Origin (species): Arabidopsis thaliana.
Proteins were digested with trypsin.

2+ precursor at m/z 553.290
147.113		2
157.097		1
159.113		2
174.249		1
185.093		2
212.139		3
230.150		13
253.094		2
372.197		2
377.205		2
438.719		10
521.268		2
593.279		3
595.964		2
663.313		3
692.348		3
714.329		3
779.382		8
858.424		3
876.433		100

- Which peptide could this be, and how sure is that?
  TKPSVSETEK
Probability correct: 0.99

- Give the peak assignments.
  147.113: y1+, 157.097: internal PS-CO, 185.093: internal PS, 212.139: b2-H2O+, 230.150: b2+, 377.205: y3+, 438.719: y8++, 593.279: y5+, 692.348: y6+, 779.382: y7+, 858.424: y8-H2O+, 876.433: y8+

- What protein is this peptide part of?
  Peroxisomal ATPase PEX1 (PEX1, Q9FNP1), residues 1093 to 1102; it is shared, with other genes numbering 3.

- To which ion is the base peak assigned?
  The ion at m/z 876.433 is y8+, corresponding to the last 8 residues (PSVSETEK), charge 1+.